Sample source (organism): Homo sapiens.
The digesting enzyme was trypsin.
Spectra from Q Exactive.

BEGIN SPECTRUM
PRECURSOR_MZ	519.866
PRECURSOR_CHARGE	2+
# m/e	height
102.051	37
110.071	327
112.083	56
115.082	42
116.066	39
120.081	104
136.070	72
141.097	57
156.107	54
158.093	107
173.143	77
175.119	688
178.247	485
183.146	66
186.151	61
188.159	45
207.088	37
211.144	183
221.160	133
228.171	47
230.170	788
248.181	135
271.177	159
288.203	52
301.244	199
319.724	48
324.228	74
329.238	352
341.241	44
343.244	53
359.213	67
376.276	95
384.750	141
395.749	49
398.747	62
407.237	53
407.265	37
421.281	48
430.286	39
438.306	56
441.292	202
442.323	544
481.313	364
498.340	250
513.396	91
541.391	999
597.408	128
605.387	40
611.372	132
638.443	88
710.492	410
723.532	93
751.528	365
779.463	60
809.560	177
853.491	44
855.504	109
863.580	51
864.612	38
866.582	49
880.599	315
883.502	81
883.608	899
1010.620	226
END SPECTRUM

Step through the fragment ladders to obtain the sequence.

The uncharged mass of the precursor at m/z 519.866 (2+) is 1037.717 Da.

y fragments, read from the C-terminus, starting with one water and one proton (19.018):
y1 175.119: +156.101 = R
y2 288.203: +113.084 = L/I
y4 498.340: +210.137 = maybe L/I + P; order not shown
y5 597.408: +99.068 = V
y6 710.492: +113.084 = L/I
How far from the last y ion to MH+? 328.23 = V with the terminal +229.16

b series, N-terminal end first, starting from the mass of a proton (1.007):
b1 329.238: +328.231 = V with the terminal +229.16
b2 442.323: +113.085 = L/I
b3 541.391: +99.068 = V
b4 638.443: +97.052 = P
b5 751.528: +113.085 = L/I
b6 864.612: +113.084 = L/I
Last b ion to MH+ minus water: 156.10 = R

Peptide match (+229.16)-VLVPLLR; calc. mass 1037.716 Da. Note that the steps do not separate L from I.

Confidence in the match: secure, 99%
Peak labels: 541.391: b3, 230.170: cleaved tag, 175.119: y1, 442.323: b2, 710.492: y6, 751.528: b5, 481.313: y4-NH3, 329.238: b1, 498.340: y4, 301.244: a1, 211.144: int(PL), 271.177: y2-NH3, 597.408: y5, 158.093: y1-NH3, 723.532: a5, 513.396: a3, 638.443: b4, 324.228: int(PLL), 288.203: y2, 864.612: b6